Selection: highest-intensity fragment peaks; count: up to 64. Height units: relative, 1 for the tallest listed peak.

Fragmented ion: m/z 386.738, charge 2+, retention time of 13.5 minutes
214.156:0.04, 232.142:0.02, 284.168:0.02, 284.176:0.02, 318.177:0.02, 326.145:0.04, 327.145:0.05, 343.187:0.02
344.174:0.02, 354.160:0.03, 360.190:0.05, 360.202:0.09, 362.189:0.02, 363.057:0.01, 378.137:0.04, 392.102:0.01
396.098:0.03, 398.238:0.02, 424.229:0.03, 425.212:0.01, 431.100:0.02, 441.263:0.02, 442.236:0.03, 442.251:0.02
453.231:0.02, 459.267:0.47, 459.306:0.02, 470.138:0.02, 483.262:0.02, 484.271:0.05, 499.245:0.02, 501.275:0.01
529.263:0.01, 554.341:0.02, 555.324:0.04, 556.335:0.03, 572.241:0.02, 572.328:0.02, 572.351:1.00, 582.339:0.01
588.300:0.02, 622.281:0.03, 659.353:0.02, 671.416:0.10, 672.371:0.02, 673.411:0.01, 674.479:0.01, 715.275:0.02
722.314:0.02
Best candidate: TVLVQGR (99%)
Elemental formula: C33H61N11O10
Bond coverage: 5 of 6
Source protein: Pyridoxamine 5'-phosphate oxidase family protein (BruAb1_1369, Q57CD4)
Location: 79-85
Taxon: Brucella abortus
Stretches of unproven order: G6-R7
Peak annotations:
y2 +GR	232.142
y3 +Q	360.202
y4 +V	459.267
y5 +L	572.351
y6 +V	671.416
y4-17	442.236
y5-17	555.324
int. LVQG	398.238

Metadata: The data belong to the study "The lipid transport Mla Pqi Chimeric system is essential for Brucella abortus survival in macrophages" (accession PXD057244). The analysed material came from Brucella abortus. Recorded for this sample: material: cell lysate; extract: Strep-tag affinity pull-down of MpcA (MagStrep XT beads). Proteolysis: trypsin. The instrument used was timsTOF Pro.